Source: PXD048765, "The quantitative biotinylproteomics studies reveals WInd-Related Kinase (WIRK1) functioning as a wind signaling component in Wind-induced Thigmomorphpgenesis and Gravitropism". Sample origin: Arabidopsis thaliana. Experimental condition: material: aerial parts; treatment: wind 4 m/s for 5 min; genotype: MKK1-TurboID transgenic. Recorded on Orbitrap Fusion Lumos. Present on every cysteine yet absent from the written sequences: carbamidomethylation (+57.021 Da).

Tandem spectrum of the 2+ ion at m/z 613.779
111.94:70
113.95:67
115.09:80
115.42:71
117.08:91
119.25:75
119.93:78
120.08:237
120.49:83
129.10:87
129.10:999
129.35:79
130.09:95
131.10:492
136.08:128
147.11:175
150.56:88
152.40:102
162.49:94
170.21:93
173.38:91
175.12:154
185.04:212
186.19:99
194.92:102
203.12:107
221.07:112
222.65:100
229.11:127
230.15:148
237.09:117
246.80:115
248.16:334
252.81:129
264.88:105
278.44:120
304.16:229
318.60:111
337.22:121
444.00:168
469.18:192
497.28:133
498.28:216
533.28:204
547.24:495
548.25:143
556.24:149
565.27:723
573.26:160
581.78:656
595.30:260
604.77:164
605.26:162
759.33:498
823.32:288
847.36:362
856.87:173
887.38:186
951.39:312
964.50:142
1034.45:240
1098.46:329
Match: KFQEM[+15.9949]NEER
Estimated probability: 99%
Runners-up: none found
Chemical formula: C50H79N15O19S
Share of listed intensity explained: 34%
Observed mass: 1225.543 Da
Annotated peaks: y1 = 175.12, y2 = 304.16, y4 = 547.24, y6 = 823.32, y7 = 951.39, y8 = 1098.46, b4 = 533.28, y6-64 = 759.33, y7-64 = 887.38, y8-64 = 1034.45, precursor-64^2 = 581.78, precursor-18^2 = 604.77, precursor-17^2 = 605.26, immonium F = 120.08